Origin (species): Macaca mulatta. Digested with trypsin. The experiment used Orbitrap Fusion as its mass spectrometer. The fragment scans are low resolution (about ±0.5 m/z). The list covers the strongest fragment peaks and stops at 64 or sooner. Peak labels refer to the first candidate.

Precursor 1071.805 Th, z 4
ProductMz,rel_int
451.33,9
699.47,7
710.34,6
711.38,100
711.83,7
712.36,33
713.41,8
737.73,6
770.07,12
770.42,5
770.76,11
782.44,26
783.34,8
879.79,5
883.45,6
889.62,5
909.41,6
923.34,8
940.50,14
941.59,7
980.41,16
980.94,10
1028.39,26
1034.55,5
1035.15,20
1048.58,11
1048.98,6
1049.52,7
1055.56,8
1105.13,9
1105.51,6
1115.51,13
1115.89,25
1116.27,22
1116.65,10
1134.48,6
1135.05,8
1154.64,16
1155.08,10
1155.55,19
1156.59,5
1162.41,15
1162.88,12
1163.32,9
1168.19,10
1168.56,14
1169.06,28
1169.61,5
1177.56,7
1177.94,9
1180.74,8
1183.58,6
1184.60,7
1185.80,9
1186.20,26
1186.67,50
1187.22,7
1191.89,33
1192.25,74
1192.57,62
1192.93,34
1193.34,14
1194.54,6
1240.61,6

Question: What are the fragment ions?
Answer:
- 451.33: y1
- 711.38: y3
- 782.44: y4
- 783.34: y4 iso1
- 883.45: y5
- 909.41: b6
- 940.50: y6
- 941.59: y6 iso1
- 1048.58: b14++
- 1055.56: y7
- 1105.13: b15++
- 1154.64: b16++
- 1168.56: b27+++
- 1183.58: y8
- 1192.25: b28+++

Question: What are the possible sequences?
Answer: [TMTpro]-AMSAMIHFEK[TMTpro]GQGVLVGNWTGDYQDGTAPYK[TMTpro] [near certain]

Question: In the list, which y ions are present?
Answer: y1, y3, y4, y5, y6, y7 and y8.